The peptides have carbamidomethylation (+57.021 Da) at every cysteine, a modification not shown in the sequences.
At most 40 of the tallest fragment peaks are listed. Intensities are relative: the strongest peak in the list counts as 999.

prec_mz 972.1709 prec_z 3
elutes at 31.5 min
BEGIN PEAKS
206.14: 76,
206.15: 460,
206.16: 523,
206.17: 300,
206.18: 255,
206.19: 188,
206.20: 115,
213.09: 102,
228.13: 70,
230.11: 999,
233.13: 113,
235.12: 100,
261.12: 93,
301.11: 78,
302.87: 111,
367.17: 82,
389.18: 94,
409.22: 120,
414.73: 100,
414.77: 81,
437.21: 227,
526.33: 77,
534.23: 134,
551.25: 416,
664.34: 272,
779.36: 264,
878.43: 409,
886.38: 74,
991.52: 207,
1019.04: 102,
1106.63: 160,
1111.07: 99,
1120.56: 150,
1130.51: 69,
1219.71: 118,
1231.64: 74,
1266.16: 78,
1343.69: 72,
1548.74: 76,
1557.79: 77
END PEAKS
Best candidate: LGEHNIN[+0.9840]VLEGNEQFIDAANIIKHPK
Conf.: strong
Modifications: deamidation on N7 | Elemental formula: C129H204N36O41 | Share of listed intensity explained: 37% | Cleavages seen: 9 of 25 | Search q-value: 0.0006 | Organism: Mus musculus | Measured neutral mass: 2913.491 Da
Fragment annotation:
| m/z | ion |
|---|---|
| 301.11 | internal EGN |
| 409.22 | a4 |
| 437.21 | b4 |
| 534.23 | b5-NH3 |
| 551.25 | b5 |
| 664.34 | b6 |
| 779.36 | b7 |
| 878.43 | b8 |
| 991.52 | b9 |
| 1019.04 | y18++ |
| 1106.63 | y10 |
| 1120.56 | b10 |
| 1219.71 | y11 |

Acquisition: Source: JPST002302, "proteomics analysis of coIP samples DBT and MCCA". Source species: Mus musculus. Recorded for this sample: treatment: anti-DBT antibody pull-down. Enzyme used for proteolysis: trypsin. MS2 spectra: HCD, acquired on Q Exactive.